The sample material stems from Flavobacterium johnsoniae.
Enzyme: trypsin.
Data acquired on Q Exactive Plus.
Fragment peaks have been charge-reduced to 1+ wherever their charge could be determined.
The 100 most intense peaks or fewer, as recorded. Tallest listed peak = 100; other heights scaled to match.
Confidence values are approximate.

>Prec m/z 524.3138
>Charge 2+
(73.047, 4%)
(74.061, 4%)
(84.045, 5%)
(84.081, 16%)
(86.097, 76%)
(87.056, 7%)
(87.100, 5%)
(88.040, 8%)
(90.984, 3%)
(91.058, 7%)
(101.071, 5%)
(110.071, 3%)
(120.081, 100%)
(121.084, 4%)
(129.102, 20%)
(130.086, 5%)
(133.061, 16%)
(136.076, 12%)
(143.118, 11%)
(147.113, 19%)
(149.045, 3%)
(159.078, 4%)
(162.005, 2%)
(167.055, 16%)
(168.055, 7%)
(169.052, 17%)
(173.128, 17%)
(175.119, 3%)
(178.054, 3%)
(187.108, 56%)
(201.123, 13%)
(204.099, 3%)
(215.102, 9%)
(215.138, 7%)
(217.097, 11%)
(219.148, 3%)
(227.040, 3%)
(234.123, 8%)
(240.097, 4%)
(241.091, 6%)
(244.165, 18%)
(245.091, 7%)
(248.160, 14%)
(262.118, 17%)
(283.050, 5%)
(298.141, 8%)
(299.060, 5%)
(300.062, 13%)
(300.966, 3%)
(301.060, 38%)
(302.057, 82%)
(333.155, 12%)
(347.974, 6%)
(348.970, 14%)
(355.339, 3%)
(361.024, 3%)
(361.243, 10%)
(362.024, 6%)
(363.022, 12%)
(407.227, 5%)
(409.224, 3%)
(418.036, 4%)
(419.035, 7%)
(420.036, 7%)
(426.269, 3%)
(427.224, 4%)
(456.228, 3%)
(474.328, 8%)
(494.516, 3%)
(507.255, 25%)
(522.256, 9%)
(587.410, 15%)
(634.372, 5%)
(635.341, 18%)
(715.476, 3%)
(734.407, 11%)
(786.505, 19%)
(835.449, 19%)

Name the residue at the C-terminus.
Lysine [K].

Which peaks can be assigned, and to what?
74.061 (imm T), 84.045 (imm Q-NH3), 84.081 (imm K-NH3), 86.097 (imm L/I), 87.056 (imm N), 87.100 (imm L/I isotope), 101.071 (imm Q), 120.081 (imm F), 121.084 (imm F isotope), 129.102 (y(1)-H2O), 130.086 (y(1)-NH3), 147.113 (y(1)), 234.123 (a(2)), 245.091 (b(2)-NH3), 248.160 (y(2)), 262.118 (b(2)), 333.155 (b(3)), 361.243 (y(3)), 426.269 (int(AQII)), 474.328 (y(4)), 587.410 (y(5)), 715.476 (y(6)), 786.505 (y(7))

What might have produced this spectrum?
1) FNAQIIITK - secure